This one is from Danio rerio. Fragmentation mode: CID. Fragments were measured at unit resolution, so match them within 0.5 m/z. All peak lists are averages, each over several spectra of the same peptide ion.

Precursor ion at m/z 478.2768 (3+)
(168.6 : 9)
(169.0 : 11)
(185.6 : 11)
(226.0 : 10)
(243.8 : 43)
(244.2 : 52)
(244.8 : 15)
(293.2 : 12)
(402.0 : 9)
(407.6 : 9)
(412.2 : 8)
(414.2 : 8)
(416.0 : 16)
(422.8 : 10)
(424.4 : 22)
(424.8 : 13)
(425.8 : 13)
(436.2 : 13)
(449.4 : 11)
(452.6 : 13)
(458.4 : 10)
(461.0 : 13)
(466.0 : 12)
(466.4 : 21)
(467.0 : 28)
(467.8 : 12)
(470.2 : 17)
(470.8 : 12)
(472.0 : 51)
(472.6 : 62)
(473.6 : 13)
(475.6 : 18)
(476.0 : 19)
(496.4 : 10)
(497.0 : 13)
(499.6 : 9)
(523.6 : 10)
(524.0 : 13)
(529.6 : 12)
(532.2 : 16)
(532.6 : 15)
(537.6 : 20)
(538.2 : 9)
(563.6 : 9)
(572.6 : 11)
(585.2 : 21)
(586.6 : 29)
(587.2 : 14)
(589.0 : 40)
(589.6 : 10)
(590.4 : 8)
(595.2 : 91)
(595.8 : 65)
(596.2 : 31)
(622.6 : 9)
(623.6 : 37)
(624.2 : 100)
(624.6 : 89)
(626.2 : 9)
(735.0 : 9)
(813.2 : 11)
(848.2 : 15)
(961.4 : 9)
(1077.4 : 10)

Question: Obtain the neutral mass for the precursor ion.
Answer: The calculation (m/z − 1.00728) × 3 returns 1431.809 Da.

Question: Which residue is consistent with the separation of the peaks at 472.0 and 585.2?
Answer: Observed 113.2, residue mass 113.1, matched to leucine or isoleucine (L/I).

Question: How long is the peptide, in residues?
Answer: A total of 13 residues.

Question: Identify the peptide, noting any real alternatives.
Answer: GQALLHDLILDPK 99%

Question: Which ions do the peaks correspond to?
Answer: 226.0: y_2-H2O, 244.2: y_2, 293.2: y_5 2+, 407.6: y_7 2+, 424.8: b_8 2+, 472.0: y_4, 476.0: y_8 2+, 532.2: y_9 2+, 537.6: b_10 2+, 585.2: y_5, 589.0: y_10 2+, 595.2: b_11 2+, 624.2: y_11 2+, 735.0: b_7, 813.2: y_7, 848.2: b_8, 961.4: b_9

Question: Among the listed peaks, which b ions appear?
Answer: b7, b8, b9, b10 and b11.

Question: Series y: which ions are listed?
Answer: y2, y4, y5, y7, y8, y9, y10 and y11.

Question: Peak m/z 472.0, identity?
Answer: The signal at m/z 472.0 corresponds to y_4, namely the last 4 residues (LDPK), charge 1+.